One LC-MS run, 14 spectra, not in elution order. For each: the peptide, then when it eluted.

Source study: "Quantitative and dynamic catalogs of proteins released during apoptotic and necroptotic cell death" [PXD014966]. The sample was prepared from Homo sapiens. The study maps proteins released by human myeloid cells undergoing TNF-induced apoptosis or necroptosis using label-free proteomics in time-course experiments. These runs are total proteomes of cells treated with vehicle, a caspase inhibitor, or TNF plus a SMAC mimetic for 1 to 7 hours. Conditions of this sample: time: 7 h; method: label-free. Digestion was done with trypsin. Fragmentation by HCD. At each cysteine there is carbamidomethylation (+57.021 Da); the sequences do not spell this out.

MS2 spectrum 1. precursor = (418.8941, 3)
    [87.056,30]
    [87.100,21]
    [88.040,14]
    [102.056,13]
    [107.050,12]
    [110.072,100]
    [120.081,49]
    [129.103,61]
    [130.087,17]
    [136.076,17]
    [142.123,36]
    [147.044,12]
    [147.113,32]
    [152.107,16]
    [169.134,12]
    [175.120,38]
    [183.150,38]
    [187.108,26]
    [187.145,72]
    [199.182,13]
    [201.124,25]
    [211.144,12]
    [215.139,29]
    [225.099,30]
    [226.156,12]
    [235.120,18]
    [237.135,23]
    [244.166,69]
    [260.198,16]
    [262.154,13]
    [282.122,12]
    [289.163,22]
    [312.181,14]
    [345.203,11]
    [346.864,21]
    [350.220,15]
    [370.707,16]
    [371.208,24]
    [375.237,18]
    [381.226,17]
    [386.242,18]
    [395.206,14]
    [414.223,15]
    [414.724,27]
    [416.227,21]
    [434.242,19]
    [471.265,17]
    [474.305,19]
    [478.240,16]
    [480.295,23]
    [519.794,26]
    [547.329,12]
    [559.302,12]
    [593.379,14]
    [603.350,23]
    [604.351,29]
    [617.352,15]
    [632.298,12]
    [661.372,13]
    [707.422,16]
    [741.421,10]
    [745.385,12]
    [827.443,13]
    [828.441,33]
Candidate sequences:
- HSVATAADLELK (0.99)
Marked peaks: 88.040 is immonium D, 102.056 is immonium E, 110.072 is immonium H, 129.103 is y1-H2O, 130.087 is y1-NH3, 147.113 is y1, 225.099 is b2, 260.198 is y2, 371.208 is y7-H2O 2+, 395.206 is b4, 478.240 is b5-H2O, 617.352 is y5, 741.421 is y7-H2O
Probably mixed in: LTPLSHEVISR/3 at m/z 417.91, with 175.120 is y1, 215.139 is b2, 262.154 is y2, 375.237 is y3, 474.305 is y4, 603.350 is y5, 827.443 is y7
Elution time: 44.1 minutes

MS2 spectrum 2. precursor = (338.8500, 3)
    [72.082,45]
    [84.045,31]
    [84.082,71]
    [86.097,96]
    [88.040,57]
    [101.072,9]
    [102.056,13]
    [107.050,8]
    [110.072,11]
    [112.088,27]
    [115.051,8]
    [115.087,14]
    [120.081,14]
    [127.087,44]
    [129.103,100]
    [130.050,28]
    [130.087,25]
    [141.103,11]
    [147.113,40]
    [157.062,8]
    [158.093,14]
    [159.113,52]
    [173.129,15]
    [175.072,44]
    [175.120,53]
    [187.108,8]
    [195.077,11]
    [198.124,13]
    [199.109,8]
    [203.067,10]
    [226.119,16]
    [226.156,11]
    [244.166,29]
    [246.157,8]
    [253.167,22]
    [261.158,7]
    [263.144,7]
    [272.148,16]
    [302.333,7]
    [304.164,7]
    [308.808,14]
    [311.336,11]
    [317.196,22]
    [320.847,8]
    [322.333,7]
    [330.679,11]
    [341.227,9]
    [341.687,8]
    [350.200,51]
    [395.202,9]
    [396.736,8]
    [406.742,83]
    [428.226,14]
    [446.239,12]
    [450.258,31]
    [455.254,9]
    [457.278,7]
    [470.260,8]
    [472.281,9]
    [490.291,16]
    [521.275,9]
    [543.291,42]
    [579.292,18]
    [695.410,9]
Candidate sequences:
- DSLRPEAAR (0.99)
Marked peaks: 84.045 is immonium E-H2O, 86.097 is immonium L/I, 88.040 is a1, 102.056 is immonium E, 112.088 is immonium R-NH3, 158.093 is y1-NH3, 175.072 is a2, 175.120 is y1, 203.067 is b2, 246.157 is y2, 263.144 is y5-H2O 2+, 272.148 is y5 2+, 317.196 is y3, 341.687 is y6-NH3 2+, 350.200 is y6 2+, 406.742 is y7 2+, 428.226 is y4-H2O, 446.239 is y4, 450.258 is y8 2+, 543.291 is y5
Elution time: 17.0 minutes

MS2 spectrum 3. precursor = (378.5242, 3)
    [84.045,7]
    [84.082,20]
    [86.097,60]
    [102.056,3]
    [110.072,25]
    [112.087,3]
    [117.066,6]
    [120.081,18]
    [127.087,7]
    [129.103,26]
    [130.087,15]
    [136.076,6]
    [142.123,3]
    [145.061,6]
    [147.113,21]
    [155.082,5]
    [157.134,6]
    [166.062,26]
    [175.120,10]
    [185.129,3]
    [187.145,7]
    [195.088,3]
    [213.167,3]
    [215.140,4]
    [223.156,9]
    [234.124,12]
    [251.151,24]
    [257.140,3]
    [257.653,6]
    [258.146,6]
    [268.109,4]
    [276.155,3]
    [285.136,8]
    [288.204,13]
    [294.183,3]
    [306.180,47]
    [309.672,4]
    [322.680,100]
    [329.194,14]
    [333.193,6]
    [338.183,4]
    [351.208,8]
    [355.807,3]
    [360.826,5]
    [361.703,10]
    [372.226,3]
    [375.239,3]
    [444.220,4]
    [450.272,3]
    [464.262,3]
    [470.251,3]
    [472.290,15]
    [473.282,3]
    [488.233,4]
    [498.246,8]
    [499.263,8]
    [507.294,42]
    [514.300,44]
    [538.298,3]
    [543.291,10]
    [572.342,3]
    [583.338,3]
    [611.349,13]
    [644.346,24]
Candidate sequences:
- LRNDFPDEK (0.99)
Marked peaks: 84.045 is immonium E-H2O, 84.082 is immonium K-NH3, 86.097 is immonium L/I, 102.056 is immonium E, 112.087 is immonium R-NH3, 120.081 is immonium F, 127.087 is b2-NH3 2+, 129.103 is y1-H2O, 130.087 is y1-NH3, 147.113 is y1, 258.146 is y2-H2O, 276.155 is y2, 488.233 is y4, 499.263 is b4
Elution time: 25.1 minutes

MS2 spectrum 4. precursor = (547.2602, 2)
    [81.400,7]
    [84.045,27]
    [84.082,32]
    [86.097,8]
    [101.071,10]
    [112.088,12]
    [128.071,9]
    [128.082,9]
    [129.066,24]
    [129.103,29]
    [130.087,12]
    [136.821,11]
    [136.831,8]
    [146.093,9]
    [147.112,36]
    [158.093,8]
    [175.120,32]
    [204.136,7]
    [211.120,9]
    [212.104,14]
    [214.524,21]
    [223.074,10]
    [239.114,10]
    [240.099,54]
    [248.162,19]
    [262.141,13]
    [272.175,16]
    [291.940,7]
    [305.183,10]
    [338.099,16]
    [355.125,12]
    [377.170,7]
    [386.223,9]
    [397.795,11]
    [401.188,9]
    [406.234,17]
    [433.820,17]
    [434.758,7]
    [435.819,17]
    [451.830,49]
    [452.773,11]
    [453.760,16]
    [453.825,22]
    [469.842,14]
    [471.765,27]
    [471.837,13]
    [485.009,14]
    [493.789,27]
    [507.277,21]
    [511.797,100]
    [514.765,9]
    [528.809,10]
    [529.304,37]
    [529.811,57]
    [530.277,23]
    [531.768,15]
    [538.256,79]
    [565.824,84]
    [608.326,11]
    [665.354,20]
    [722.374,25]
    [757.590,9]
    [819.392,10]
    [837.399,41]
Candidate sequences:
- QQDGGTTGTTK (0.99)
Marked peaks: 84.045 is immonium Q-NH3, 84.082 is immonium K-NH3, 101.071 is a1, 129.103 is y1-H2O, 130.087 is y1-NH3, 147.112 is y1, 239.114 is b2-H2O, 240.099 is b2-NH3, 248.162 is y2, 355.125 is b3-NH3, 406.234 is y4, 507.277 is y5, 538.256 is parent-H2O 2+, 608.326 is y6, 665.354 is y7, 722.374 is y8, 819.392 is y9-H2O, 837.399 is y9
Elution time: 7.2 minutes

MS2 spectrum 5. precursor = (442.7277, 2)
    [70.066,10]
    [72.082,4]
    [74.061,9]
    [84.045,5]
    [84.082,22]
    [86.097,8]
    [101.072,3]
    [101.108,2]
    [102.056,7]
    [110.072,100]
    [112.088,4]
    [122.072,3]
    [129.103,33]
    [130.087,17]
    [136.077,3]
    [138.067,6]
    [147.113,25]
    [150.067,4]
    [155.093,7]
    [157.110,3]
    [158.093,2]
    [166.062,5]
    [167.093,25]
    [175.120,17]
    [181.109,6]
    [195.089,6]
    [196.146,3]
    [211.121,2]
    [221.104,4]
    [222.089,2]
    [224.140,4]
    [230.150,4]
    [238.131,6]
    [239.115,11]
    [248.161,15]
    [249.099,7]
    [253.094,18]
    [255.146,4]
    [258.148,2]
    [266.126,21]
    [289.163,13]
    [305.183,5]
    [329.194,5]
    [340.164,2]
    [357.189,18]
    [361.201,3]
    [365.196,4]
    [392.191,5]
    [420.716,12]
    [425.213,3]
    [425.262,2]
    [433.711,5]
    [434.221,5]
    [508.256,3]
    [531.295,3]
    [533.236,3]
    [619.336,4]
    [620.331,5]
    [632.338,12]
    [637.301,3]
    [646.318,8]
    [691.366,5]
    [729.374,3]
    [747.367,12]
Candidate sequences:
- HQLEETK (0.98)
Marked peaks: 74.061 is immonium T, 84.045 is immonium E-H2O, 84.082 is immonium K-NH3, 86.097 is immonium L/I, 101.072 is immonium Q, 101.108 is immonium K, 102.056 is immonium E, 110.072 is immonium H, 129.103 is y1-H2O, 130.087 is y1-NH3, 147.113 is y1, 230.150 is y2-H2O, 238.131 is a2, 248.161 is y2, 249.099 is b2-NH3, 266.126 is b2, 361.201 is b3-H2O, 365.196 is y6-H2O 2+, 434.221 is parent-NH3 2+, 508.256 is b4, 619.336 is y5, 637.301 is b5, 729.374 is y6-H2O
Elution time: 9.2 minutes

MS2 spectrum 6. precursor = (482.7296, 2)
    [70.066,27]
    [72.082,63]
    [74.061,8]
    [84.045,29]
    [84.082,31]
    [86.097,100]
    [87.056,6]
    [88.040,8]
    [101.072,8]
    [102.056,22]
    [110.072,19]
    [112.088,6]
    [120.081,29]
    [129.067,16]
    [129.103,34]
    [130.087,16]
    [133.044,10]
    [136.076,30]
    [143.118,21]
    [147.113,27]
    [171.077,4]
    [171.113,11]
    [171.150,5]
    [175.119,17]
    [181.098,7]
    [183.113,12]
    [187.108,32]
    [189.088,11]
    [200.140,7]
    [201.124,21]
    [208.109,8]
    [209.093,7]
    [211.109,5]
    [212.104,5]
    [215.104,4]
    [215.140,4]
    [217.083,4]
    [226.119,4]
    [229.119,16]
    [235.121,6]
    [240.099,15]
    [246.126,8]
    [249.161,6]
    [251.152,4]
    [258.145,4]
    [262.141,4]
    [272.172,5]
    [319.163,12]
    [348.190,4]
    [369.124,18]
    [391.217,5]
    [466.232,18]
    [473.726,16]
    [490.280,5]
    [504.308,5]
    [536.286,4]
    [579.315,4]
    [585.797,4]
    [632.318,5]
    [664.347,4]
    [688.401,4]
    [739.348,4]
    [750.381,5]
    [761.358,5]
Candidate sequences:
- QPCIFGDK (0.99)
Marked peaks: 70.066 is immonium P, 84.045 is immonium Q-NH3, 84.082 is immonium K-NH3, 86.097 is immonium L/I, 88.040 is immonium D, 101.072 is a1, 120.081 is immonium F, 129.103 is y1-H2O, 130.087 is y1-NH3, 133.044 is immonium C(cam), 147.113 is y1, 208.109 is b2-H2O, 209.093 is b2-NH3, 226.119 is b2, 262.141 is y2, 319.163 is y3, 369.124 is b3-NH3, 466.232 is y4, 473.726 is parent-H2O 2+, 579.315 is y5, 739.348 is y6
Elution time: 41.4 minutes

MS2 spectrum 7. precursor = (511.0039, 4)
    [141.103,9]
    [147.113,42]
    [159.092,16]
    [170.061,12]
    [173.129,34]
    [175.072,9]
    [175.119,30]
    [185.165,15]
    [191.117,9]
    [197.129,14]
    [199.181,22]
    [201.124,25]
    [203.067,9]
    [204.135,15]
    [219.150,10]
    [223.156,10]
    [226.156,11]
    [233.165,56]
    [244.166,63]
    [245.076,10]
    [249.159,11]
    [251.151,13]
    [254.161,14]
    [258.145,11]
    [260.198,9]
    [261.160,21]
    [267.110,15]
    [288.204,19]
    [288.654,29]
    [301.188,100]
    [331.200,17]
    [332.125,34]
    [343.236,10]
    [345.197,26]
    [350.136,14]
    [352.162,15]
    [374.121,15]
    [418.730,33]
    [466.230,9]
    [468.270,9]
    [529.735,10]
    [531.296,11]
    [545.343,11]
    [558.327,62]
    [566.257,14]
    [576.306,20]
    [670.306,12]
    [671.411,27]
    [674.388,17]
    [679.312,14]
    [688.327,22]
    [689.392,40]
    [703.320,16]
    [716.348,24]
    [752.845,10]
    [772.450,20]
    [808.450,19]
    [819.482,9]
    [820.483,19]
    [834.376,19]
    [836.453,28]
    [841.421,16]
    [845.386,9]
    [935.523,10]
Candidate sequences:
- FLIYEHECFQEELRK (0.98)
Marked peaks: 147.113 is y1, 233.165 is a2, 261.160 is b2, 545.343 is y4, 674.388 is y5, 679.312 is y10-H2O 2+, 688.327 is y10 2+, 752.845 is y11 2+, 834.376 is y12 2+
Probably mixed in: DSFLGSIPGK/2 at m/z 510.77, with 203.067 is b2, 204.135 is y2, 301.188 is y3, 350.136 is b3, 558.327 is y6, 671.411 is y7
Elution time: 63.5 minutes

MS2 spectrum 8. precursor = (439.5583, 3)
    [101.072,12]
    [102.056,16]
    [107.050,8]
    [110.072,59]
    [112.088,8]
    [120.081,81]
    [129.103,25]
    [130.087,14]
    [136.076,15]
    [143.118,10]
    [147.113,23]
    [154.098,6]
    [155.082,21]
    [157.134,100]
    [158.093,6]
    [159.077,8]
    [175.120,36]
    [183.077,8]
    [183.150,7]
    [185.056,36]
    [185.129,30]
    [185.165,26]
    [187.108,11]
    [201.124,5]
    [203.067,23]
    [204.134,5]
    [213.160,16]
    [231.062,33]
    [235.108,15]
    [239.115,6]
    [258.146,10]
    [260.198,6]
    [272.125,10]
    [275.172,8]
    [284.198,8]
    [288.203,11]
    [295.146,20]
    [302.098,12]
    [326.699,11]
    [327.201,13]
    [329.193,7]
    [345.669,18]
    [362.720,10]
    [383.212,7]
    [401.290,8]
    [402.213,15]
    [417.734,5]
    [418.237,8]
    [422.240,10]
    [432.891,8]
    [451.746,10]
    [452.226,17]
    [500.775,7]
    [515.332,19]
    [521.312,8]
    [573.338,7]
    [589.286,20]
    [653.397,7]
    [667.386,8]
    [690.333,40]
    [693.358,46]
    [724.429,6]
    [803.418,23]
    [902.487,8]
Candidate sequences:
- DDALVITHYNR (0.99)
Marked peaks: 110.072 is immonium H, 112.088 is immonium R-NH3, 136.076 is immonium Y, 158.093 is y1-NH3, 175.120 is y1, 203.067 is a2, 231.062 is b2, 284.198 is int. ALV, 295.146 is y4 2+, 302.098 is b3, 345.669 is y5 2+, 402.213 is y6 2+, 451.746 is y7 2+, 452.226 is y3, 589.286 is y4, 690.333 is y5, 803.418 is y6, 902.487 is y7
Elution time: 47.1 minutes

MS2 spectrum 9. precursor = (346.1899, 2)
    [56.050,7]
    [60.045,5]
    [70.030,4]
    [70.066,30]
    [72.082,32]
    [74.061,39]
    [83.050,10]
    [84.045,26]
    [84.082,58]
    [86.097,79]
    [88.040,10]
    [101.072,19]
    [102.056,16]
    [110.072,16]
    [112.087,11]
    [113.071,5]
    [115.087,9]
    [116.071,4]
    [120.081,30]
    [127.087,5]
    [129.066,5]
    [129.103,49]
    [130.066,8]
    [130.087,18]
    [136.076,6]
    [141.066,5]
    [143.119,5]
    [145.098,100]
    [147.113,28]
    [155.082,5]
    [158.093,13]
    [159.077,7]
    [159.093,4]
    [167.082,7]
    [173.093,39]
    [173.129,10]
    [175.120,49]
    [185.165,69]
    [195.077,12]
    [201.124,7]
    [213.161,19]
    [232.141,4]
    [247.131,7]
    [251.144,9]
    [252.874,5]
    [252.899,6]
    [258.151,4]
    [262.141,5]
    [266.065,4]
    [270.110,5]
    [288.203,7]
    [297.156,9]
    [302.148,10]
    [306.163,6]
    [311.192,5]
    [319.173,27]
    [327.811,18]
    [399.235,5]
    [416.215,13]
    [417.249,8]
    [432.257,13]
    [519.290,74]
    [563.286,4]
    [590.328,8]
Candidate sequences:
- TASLSGR (0.99)
Marked peaks: 60.045 is immonium S, 74.061 is a1, 86.097 is immonium L/I, 112.087 is immonium R-NH3, 141.066 is int. AS-H2O, 145.098 is a2, 155.082 is b2-H2O, 158.093 is y1-NH3, 159.077 is int. AS, 173.093 is b2, 173.129 is int. SL-CO, 175.120 is y1, 201.124 is int. SL, 232.141 is y2, 251.144 is y5-H2O 2+, 302.148 is y3-NH3, 319.173 is y3, 432.257 is y4, 519.290 is y5, 590.328 is y6
Elution time: 11.8 minutes

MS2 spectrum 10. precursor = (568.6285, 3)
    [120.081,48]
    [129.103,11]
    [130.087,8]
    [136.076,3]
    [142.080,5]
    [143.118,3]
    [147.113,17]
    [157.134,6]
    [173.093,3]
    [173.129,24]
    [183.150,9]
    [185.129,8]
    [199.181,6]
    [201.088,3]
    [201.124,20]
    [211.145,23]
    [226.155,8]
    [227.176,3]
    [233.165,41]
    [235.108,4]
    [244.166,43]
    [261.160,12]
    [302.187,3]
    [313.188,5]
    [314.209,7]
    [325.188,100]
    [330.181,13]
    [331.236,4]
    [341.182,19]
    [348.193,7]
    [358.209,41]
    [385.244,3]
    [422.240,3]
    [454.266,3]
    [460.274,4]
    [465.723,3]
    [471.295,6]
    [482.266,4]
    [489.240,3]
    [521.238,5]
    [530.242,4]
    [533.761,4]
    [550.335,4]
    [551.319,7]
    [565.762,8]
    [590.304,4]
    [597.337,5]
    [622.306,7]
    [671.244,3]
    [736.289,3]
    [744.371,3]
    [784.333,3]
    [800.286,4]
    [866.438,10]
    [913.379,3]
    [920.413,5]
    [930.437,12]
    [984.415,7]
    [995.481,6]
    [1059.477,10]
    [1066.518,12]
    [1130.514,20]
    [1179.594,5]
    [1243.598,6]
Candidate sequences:
- IFSIIAEGEM[+15.9949]HEAIK (0.99)
Marked peaks: 120.081 is immonium F, 129.103 is y1-H2O, 130.087 is y1-NH3, 147.113 is y1, 233.165 is a2, 261.160 is b2, 314.209 is y3-NH3, 330.181 is b3-H2O, 331.236 is y3, 348.193 is b3, 385.244 is int. SIIA, 460.274 is y4, 465.723 is y8 2+, 521.238 is y9-H2O 2+, 530.242 is y9 2+, 533.761 is y10-CH4SO 2+, 565.762 is y10 2+, 590.304 is y11-CH4SO 2+, 597.337 is y5, 622.306 is y11 2+, 744.371 is y6, 866.438 is y8-CH4SO, 930.437 is y8, 995.481 is y9-CH4SO, 1059.477 is y9, 1066.518 is y10-CH4SO, 1130.514 is y10, 1179.594 is y11-CH4SO, 1243.598 is y11
Elution time: 68.6 minutes

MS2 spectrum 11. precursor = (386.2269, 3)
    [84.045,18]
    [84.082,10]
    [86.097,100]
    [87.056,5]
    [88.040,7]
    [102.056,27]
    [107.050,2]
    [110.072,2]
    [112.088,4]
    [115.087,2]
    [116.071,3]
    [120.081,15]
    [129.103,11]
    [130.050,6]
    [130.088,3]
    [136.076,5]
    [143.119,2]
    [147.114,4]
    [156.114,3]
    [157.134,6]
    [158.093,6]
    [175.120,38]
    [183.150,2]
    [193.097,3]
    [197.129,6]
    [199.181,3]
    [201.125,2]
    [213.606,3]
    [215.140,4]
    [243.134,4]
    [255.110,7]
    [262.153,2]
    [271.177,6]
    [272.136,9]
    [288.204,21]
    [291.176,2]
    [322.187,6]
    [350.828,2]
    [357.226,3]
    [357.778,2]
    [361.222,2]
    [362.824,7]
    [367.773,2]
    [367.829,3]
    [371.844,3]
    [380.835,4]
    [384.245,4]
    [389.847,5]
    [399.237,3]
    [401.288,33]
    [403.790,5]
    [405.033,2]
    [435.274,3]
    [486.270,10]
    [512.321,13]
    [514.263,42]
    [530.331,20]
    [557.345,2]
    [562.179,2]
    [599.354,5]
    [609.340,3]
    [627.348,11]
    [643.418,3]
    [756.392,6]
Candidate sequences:
- DRLELELLR (0.99)
Marked peaks: 84.045 is immonium E-H2O, 86.097 is immonium L/I, 88.040 is a1, 102.056 is immonium E, 112.088 is immonium R-NH3, 158.093 is y1-NH3, 175.120 is y1, 215.140 is int. LE-CO, 243.134 is int. LE, 255.110 is b2-NH3, 271.177 is y2-NH3, 272.136 is b2, 288.204 is y2, 357.226 is a3, 399.237 is int. RLE, 401.288 is y3, 486.270 is a4, 512.321 is y4-H2O, 514.263 is b4, 530.331 is y4, 599.354 is a5, 609.340 is b5-H2O, 627.348 is b5, 643.418 is y5, 756.392 is b6
Elution time: 71.0 minutes

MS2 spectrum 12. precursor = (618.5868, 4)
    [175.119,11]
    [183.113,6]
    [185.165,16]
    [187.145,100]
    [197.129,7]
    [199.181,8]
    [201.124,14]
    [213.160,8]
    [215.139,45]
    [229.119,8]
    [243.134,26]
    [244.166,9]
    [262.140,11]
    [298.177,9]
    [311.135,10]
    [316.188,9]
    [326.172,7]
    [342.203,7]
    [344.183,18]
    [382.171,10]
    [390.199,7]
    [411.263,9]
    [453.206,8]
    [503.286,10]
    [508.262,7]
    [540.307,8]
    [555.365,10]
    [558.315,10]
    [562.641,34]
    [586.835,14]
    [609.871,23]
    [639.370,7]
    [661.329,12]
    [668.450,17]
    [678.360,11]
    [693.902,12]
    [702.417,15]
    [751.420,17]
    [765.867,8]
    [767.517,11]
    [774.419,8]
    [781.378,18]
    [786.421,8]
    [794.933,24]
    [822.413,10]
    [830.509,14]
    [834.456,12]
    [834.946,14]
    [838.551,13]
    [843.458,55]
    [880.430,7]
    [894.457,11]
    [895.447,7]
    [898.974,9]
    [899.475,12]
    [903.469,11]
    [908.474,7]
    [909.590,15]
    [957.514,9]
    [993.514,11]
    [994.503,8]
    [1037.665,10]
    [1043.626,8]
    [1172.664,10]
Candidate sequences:
- TITLEVEPSDTIENVKAKIQDK (0.99)
Marked peaks: 187.145 is a2, 197.129 is b2-H2O, 201.124 is int. EV-CO, 215.139 is b2, 229.119 is int. EV, 243.134 is int. LE, 262.140 is y2, 298.177 is b3-H2O, 316.188 is b3, 326.172 is int. VEP, 342.203 is int. LEV, 344.183 is int. TLE, 390.199 is y3, 411.263 is b4-H2O, 503.286 is y4, 540.307 is b5-H2O, 558.315 is b5, 562.641 is y15 3+, 586.835 is y10 2+, 639.370 is b6-H2O, 693.902 is y12 2+, 702.417 is y6, 751.420 is y13 2+, 786.421 is b7, 794.933 is y14 2+, 830.509 is y7, 834.456 is y15-H2O 2+, 834.946 is y15-NH3 2+, 843.458 is y15 2+, 898.974 is y16-H2O 2+, 899.475 is y16-NH3 2+, 957.514 is y17 2+, 1043.626 is y9, 1172.664 is y10
Elution time: 75.4 minutes

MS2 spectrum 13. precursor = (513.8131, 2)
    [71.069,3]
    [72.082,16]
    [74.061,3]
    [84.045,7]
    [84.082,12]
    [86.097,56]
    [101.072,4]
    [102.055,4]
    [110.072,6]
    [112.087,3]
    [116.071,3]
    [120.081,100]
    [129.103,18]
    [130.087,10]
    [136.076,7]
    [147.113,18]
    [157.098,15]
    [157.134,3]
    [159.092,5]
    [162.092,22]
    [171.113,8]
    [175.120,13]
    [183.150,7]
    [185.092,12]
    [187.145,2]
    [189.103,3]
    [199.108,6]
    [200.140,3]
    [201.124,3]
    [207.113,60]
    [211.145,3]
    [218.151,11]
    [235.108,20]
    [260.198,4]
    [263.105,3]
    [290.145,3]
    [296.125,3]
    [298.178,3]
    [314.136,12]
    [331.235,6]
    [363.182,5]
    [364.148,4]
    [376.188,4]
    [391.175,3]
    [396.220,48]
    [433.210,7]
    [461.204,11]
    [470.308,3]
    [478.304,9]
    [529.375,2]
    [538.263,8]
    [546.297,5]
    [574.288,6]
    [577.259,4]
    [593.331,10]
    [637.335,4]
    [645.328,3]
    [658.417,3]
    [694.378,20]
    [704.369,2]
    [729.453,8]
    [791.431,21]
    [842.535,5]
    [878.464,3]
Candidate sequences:
- SPLAELGVLK (0.99)
Marked peaks: 72.082 is immonium V, 84.045 is immonium E-H2O, 84.082 is immonium K-NH3, 86.097 is immonium L/I, 102.055 is immonium E, 129.103 is y1-H2O, 130.087 is y1-NH3, 147.113 is y1, 157.098 is a2, 185.092 is b2, 260.198 is y2, 298.178 is b3, 529.375 is y5, 593.331 is b6-H2O, 658.417 is y6, 729.453 is y7, 842.535 is y8
Probably mixed in: FSPTDFLAK/2 at m/z 513.27, with 218.151 is y2, 235.108 is b2, 331.235 is y3, 433.210 is b4, 478.304 is y4, 694.378 is y6, 791.431 is y7, 878.464 is y8
Elution time: 76.6 minutes

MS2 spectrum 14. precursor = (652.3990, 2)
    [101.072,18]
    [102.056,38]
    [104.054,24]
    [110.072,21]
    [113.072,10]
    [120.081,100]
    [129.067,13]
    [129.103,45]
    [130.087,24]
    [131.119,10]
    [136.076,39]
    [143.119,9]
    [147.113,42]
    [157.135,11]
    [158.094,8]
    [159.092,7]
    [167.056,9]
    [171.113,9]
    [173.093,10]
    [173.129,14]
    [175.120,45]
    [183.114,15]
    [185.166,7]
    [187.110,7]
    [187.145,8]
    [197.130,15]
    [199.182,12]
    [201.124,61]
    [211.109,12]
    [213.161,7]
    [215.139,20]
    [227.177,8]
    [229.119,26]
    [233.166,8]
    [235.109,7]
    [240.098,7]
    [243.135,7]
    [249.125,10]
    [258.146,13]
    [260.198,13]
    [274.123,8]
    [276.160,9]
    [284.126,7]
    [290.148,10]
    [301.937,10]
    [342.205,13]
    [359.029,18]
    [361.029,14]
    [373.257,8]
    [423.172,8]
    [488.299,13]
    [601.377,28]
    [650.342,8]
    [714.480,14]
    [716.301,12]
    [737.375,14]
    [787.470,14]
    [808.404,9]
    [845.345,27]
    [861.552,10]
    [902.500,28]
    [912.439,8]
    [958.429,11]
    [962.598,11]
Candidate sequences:
- EVLTFILDLIK (0.99)
Marked peaks: 102.056 is a1, 120.081 is immonium F, 129.103 is y1-H2O, 130.087 is y1-NH3, 147.113 is y1, 201.124 is a2, 211.109 is b2-H2O, 229.119 is b2, 260.198 is y2, 342.205 is b3, 714.480 is y6, 861.552 is y7, 962.598 is y8
Elution time: 99.1 minutes